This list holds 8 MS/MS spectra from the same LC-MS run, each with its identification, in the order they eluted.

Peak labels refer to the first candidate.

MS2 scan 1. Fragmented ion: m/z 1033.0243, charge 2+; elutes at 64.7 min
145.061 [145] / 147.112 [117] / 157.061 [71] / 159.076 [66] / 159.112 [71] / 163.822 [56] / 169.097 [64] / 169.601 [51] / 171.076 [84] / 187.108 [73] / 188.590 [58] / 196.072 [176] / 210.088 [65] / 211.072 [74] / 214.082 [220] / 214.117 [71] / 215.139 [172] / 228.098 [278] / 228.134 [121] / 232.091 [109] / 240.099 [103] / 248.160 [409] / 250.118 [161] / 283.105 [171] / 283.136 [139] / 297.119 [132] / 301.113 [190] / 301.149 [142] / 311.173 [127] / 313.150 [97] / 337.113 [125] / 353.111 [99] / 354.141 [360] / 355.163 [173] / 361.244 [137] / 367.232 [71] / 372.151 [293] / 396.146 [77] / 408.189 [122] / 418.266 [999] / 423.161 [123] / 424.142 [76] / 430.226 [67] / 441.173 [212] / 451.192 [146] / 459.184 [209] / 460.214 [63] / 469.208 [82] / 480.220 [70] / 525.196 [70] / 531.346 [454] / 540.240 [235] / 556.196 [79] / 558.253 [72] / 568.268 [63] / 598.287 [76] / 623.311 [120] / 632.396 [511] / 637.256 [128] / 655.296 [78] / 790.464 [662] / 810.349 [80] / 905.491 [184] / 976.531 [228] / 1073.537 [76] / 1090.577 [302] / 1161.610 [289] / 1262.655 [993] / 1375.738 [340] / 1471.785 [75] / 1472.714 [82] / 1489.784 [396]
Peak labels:
147.112 y1+ +K
248.160 y2+ +T
361.244 y3+ +L
418.266 y4+ +G
531.346 y5+ +L
632.396 y6+ +T
790.464 y8+ +SA
905.491 y9+ +D
976.531 y10+ +A
1090.577 y11+ +N
1161.610 y12+ +A
1262.655 y13+ +T
1375.738 y14+ +I
1489.784 y15+ +N
145.061 b2+ +SG
232.091 b3+ +S
1073.537 y11-NH3+
623.311 y13-NH3++
1471.785 y15-H2O+
214.082 b3-H2O+
301.113 b4-H2O+
372.151 b5-H2O+
459.184 b6-H2O+
558.253 b7-H2O+
159.076 SA internal
159.112 SV-CO internal
169.097 SV-H2O internal
187.108 SV internal
214.117 VN internal
215.139 IT internal
228.134 NI internal
301.149 SVN internal
Call: SGSSASVNITANADSATLGLTK (0.99)
Backbone bonds with an ion: 16 of 21
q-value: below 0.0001
Measured neutral mass: 2064.034 Da

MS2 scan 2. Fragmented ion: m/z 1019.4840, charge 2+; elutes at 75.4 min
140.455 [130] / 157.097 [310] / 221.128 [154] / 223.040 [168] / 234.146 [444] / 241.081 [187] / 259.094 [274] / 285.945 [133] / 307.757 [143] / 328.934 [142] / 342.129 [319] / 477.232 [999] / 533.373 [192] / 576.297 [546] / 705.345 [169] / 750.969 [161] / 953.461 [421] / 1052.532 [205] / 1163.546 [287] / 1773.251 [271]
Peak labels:
234.146 y2+ +SK
477.232 y5+ +GGE
576.297 y6+ +V
705.345 y7+ +E
953.461 y9+ +TF
1052.532 y10+ +V
157.097 b2+ +GV
241.081 EE-H2O internal
259.094 EE internal
Call: GVEETADGVQVTFEVGGESK (0.90)
Backbone bonds with an ion: 7 of 19
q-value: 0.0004
Measured neutral mass: 2036.953 Da

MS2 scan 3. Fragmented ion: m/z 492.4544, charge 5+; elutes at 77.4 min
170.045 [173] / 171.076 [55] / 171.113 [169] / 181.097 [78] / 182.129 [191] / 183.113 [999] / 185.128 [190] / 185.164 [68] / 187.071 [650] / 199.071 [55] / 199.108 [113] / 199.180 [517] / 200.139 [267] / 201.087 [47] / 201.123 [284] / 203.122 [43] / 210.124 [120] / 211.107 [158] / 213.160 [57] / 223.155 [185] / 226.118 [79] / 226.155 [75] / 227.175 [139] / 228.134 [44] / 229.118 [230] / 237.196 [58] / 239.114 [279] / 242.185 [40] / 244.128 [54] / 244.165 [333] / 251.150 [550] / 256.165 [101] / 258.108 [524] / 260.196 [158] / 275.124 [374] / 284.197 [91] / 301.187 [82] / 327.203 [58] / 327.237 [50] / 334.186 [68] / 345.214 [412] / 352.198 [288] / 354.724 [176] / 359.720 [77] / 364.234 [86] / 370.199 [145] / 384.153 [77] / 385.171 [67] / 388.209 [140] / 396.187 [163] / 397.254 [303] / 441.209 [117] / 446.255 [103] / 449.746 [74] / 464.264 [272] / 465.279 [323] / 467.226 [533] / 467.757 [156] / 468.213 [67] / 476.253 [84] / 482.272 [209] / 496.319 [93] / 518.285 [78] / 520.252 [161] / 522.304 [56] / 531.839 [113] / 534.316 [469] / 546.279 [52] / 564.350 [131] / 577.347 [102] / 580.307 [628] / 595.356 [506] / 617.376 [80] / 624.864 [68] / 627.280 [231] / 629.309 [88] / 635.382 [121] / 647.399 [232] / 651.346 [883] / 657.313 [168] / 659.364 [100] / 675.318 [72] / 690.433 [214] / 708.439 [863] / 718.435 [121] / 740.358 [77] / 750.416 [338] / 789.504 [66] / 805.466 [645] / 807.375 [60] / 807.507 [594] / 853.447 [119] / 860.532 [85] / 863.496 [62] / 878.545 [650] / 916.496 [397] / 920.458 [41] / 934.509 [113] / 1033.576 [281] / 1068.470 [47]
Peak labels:
260.196 y2+ +IK
397.254 y3+ +H
534.316 y4+ +H
647.399 y5+ +L
718.435 y6+ +A
359.720 y6++
805.466 y7+ +S
934.509 y8+ +E
467.757 y8++
1033.576 y9+ +V
227.175 b2+ +IL
853.447 b7+
242.185 y2-H2O+
916.496 y8-H2O+
199.180 a2+
Call: ILDKYGYPTADGMVESALHHIK (0.90)
Backbone bonds with an ion: 10 of 21
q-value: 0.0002
Measured neutral mass: 2457.236 Da

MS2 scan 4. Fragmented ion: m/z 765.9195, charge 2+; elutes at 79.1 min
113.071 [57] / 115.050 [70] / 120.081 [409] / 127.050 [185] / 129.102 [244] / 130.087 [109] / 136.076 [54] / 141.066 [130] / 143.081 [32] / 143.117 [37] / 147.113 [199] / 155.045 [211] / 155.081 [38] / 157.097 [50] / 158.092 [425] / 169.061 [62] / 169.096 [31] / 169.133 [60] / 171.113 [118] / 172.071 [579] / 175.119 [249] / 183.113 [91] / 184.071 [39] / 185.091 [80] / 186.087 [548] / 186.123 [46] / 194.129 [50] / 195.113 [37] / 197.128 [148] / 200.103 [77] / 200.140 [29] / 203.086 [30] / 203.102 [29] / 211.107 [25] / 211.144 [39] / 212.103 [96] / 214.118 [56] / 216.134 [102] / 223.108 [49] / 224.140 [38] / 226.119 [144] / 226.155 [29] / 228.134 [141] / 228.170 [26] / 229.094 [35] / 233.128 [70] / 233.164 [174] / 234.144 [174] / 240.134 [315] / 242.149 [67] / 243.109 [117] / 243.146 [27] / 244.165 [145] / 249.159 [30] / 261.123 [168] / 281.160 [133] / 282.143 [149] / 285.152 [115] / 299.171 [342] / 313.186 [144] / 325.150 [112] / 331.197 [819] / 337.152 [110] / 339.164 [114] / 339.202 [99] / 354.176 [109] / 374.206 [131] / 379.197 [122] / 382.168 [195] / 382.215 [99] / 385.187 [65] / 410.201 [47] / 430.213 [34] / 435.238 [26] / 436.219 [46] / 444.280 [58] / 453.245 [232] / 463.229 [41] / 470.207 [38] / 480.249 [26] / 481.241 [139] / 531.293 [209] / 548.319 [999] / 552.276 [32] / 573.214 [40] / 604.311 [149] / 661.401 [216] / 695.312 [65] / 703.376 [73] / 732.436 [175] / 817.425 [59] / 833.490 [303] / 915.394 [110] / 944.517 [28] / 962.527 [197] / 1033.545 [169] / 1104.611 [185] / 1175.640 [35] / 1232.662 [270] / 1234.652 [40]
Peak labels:
175.119 y1+ +R
548.319 y4+ +PYI
661.401 y5+ +I
732.436 y6+ +A
833.490 y7+ +T
962.527 y8+ +E
1104.611 y10+ +AA
1175.640 y11+ +A
1232.662 y12+ +G
186.087 b2+ +NA
299.171 b3+ +I
531.293 y4-NH3+
944.517 y8-H2O+
169.061 b2-NH3+
281.160 b3-H2O+
282.143 b3-NH3+
339.164 b4-NH3+
410.201 b5-NH3+
481.241 b6-NH3+
552.276 b7-NH3+
158.092 a2+
200.103 GAA internal
214.118 AAA internal
242.149 AIG internal
313.186 AIGA internal
374.206 IPY internal
136.076 imm(Y)
Call: NAIGAAAETAIPYIR (0.99)
Backbone bonds with an ion: 10 of 14
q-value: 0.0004
Measured neutral mass: 1529.824 Da
Likely also present: GNLGGVCLNVGCIPSK, charge 2, m/z 765.89; its peaks: y1+ 147.113, b2+ 172.071, y2+ 234.144, y3+ 331.197, y4+ 444.280, y6+ 604.311, y7+ 703.376, y8+ 817.425

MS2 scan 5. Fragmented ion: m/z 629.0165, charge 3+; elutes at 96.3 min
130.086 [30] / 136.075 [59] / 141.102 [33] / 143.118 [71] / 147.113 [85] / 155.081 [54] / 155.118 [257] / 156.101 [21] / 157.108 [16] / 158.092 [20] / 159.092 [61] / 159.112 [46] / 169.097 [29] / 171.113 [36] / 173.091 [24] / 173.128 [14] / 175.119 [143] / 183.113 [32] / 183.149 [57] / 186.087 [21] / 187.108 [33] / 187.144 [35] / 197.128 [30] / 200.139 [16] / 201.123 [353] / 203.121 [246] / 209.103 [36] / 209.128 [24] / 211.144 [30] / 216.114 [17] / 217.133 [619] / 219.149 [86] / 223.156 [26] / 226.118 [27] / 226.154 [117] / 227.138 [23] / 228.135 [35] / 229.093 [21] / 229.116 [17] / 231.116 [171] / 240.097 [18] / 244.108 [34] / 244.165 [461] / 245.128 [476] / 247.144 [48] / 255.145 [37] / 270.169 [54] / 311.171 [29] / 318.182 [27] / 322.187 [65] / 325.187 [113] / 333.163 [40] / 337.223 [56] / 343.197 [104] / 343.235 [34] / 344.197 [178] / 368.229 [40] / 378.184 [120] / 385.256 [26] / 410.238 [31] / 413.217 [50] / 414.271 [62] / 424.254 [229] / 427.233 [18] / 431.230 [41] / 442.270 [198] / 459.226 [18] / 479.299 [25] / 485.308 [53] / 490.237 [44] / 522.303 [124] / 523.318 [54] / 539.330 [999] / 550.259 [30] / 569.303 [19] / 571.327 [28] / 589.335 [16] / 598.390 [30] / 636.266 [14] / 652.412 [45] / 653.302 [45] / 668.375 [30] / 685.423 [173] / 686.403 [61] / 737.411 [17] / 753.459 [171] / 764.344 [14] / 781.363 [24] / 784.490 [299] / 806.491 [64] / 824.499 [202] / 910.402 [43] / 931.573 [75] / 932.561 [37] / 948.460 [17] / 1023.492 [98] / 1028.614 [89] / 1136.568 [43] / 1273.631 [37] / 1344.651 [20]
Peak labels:
175.119 y1+ +R
385.256 y3+ +PL
539.330 y5+ +PG
270.169 y5++
652.412 y6+ +I
753.459 y7+ +T
824.499 y8+ +A
231.116 b2+ +VM
378.184 b3+ +F
948.460 b9+
157.108 y1-H2O+
158.092 y1-NH3+
368.229 y3-NH3+
522.303 y5-NH3+
806.491 y8-H2O+
203.121 a2+
318.182 FVA internal
343.197 VATA internal
413.217 ANNL internal
Call: VMFVATANNLATIPGPLR (0.99)
Backbone bonds with an ion: 9 of 17
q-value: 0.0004
Measured neutral mass: 1884.028 Da
Likely also present: DIPFVSIAAVPK, charge 2, m/z 628.87; its peaks: y1+ 147.113, b2+ 229.116, y2+ 244.165, y3+ 343.235, y4+ 414.271, y5+ 485.308, y6+ 598.390, y7+ 685.423, y8+ 784.490, y10+ 1028.614

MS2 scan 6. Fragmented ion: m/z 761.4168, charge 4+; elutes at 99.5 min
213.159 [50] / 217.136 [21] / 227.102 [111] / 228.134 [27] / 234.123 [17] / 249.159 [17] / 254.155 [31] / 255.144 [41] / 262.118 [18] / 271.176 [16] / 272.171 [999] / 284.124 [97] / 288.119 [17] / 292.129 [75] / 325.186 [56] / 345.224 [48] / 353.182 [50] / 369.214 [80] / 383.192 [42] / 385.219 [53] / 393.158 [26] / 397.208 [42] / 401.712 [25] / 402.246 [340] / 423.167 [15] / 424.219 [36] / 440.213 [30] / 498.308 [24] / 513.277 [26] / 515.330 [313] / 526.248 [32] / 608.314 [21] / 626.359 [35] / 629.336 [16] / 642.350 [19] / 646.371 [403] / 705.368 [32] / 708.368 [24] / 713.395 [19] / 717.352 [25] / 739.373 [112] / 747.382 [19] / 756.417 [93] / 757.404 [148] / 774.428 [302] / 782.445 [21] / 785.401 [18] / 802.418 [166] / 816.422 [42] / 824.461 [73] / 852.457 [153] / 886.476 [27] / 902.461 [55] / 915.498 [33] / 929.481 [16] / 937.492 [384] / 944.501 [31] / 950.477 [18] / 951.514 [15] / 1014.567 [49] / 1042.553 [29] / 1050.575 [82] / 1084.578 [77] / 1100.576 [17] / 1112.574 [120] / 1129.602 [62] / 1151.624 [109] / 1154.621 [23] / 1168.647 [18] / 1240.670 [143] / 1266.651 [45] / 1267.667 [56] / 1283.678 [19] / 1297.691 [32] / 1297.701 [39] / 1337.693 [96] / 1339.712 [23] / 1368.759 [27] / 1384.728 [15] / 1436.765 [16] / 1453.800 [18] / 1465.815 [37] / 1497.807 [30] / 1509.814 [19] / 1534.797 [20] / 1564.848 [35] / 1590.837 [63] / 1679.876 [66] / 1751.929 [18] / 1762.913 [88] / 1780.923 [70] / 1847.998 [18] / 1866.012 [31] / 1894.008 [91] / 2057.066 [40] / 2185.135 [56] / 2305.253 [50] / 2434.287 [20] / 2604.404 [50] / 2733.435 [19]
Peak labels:
345.224 y3+ +GLR
402.246 y4+ +G
515.330 y5+ +I
646.371 y6+ +M
774.428 y7+ +Q
937.492 y8+ +Y
1050.575 y9+ +L
1151.624 y10+ +T
1266.651 y11+ +D
1337.693 y12+ +A
1436.765 y13+ +V
1590.837 y15+ +GP
2305.253 y21+
2434.287 y22+ +E
2604.404 y24+ +GI
2733.435 y25+ +E
213.159 b2+ +LV
271.176 y2-NH3+
385.219 y4-NH3+
498.308 y5-NH3+
629.336 y6-NH3+
757.404 y7-NH3+
228.134 IGG internal
284.124 PEG internal
288.119 ADT internal
325.186 GPVA internal
383.192 VPEG internal
397.208 PEGI internal
423.167 YQM internal
526.248 PEGIE internal
Call: LVPEGIEGRLPYKGPVADTLYQMIGGLR (0.99)
Backbone bonds with an ion: 17 of 27
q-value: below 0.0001
Measured neutral mass: 3041.638 Da
Likely also present: NFMPSPGTIQMYLPPGGYGVR, charge 3, m/z 761.37; its peaks: b2+ 262.118, b3+ 393.158, y6+ 608.314, y7+ 705.368, y8+ 802.418, y9+ 915.498

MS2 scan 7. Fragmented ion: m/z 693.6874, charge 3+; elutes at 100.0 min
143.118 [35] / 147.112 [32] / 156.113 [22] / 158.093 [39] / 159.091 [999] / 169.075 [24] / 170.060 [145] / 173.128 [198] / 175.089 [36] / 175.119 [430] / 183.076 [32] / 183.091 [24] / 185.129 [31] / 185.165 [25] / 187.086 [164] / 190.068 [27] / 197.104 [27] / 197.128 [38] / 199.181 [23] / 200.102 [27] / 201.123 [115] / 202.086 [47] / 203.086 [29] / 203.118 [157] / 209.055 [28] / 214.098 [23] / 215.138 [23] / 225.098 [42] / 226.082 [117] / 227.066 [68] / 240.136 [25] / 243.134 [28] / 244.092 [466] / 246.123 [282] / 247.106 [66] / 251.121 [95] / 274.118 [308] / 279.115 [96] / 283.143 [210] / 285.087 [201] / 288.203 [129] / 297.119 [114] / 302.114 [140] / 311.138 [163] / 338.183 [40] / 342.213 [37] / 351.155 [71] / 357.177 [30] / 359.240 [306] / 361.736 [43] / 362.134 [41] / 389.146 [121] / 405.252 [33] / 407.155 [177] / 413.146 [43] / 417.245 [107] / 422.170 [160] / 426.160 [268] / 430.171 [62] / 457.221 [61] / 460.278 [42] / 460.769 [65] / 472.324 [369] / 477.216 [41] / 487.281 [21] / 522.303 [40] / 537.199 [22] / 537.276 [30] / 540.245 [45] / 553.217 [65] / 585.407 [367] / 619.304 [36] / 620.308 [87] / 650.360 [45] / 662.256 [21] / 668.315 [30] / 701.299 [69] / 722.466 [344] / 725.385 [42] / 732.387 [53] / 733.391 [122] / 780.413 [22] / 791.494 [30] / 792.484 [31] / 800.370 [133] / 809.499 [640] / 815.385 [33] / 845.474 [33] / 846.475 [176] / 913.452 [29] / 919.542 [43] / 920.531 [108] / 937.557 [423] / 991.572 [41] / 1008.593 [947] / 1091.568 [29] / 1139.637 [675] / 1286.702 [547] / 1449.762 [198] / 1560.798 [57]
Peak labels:
175.119 y1+ +R
288.203 y2+ +L
359.240 y3+ +A
472.324 y4+ +L
585.407 y5+ +L
722.466 y6+ +H
361.736 y6++
809.499 y7+ +S
405.252 y7++
937.557 y8+ +Q
1008.593 y9+ +A
1139.637 y10+ +M
1286.702 y11+ +F
1449.762 y12+ +Y
725.385 y12++
201.123 b2+ +IS
158.093 y1-NH3+
342.213 y3-NH3+
791.494 y7-H2O+
919.542 y8-H2O+
920.531 y8-NH3+
460.278 y8-H2O++
460.769 y8-NH3++
991.572 y9-NH3+
1560.798 y13-NH3+
780.413 y13-H2O++
173.128 a2+
175.089 MA-CO internal
185.129 LA internal
197.104 SH-CO internal
200.102 AQ internal
203.086 MA internal
225.098 SH internal
244.092 DQ internal
246.123 SW-CO internal
251.121 FM-CO internal
274.118 SW internal
279.115 FM internal
283.143 YF-CO internal
302.114 WD internal
311.138 YF internal
338.183 SHL internal
389.146 SWD internal
407.155 DQY internal
430.171 WDQ internal
159.091 imm(W)
Call: ISWDQYFMAQSHLLALR (0.99)
Backbone bonds with an ion: 13 of 16
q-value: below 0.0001
Measured neutral mass: 2078.040 Da

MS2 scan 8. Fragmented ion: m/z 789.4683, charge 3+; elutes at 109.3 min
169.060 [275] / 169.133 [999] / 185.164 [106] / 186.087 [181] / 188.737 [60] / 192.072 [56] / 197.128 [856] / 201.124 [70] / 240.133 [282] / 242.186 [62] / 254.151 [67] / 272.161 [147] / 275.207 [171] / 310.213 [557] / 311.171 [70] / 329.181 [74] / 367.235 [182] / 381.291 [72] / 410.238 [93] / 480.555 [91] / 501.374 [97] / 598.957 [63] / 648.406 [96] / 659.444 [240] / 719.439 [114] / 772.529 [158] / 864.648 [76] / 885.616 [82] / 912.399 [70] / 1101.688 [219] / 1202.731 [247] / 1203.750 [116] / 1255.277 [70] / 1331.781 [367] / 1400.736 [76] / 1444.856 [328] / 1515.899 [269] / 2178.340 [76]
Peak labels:
275.207 y2+ +KK
501.374 y4+ +LL
659.444 y6+ +SA
772.529 y7+ +L
885.616 y8+ +I
1101.688 y10+ +SE
1202.731 y11+ +T
1331.781 y12+ +E
1444.856 y13+ +I
1515.899 y14+ +A
186.087 b2+ +GQ
169.060 b2-NH3+
254.151 TVA-H2O internal
272.161 TVA internal
310.213 PVL internal
329.181 GTVA internal
Call: GQPVLVGTVAIETSEILSALLKK (0.99)
Backbone bonds with an ion: 11 of 22
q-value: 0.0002
Measured neutral mass: 2365.383 Da

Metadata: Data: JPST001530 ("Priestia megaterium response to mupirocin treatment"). The sample was taken from Priestia megaterium NBRC 15308 = ATCC 14581. Experimental condition: strain: NBRC 15308 (ATCC 14581). Protein digestion was performed with trypsin. Analysis was carried out on Q Exactive.